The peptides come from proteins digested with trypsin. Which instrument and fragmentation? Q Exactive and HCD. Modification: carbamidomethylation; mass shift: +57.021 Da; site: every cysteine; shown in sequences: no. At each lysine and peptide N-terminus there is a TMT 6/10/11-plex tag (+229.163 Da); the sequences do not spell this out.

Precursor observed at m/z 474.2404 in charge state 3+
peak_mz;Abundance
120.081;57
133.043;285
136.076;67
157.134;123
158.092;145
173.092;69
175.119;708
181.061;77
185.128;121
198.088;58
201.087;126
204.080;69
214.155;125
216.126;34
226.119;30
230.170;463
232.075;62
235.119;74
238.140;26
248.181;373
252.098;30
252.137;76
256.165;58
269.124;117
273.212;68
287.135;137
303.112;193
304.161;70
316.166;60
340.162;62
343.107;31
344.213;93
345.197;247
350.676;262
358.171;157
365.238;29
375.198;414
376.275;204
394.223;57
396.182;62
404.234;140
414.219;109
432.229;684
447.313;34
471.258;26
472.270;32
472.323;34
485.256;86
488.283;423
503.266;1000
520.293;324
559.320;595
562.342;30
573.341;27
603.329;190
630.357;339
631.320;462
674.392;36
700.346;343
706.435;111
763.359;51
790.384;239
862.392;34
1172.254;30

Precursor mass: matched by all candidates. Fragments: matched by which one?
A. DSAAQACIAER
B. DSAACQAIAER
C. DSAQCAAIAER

C

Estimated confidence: confident
Peak labels:
133.043	Imm-C(cam)
157.134	int. AI-CO
158.092	y(1)-NH3+
173.092	int. AE-CO
175.119	y(1)+
185.128	int. AI
201.087	int. AE
204.080	int. CA-CO
230.170	tag ion
232.075	int. CA
256.165	int. AAI
287.135	y(2)-NH3+
303.112	int. CAA
304.161	y(2)+
345.197	b(1)+
358.171	y(3)-NH3+
375.198	y(3)+
404.234	a(2)+
414.219	b(2)-H2O+
432.229	b(2)+
471.258	y(4)-NH3+
485.256	b(3)-H2O+
488.283	y(4)+
503.266	b(3)+
559.320	y(5)+
603.329	a(4)+
630.357	y(6)+
631.320	b(4)+
790.384	y(7)+
862.392	b(6)+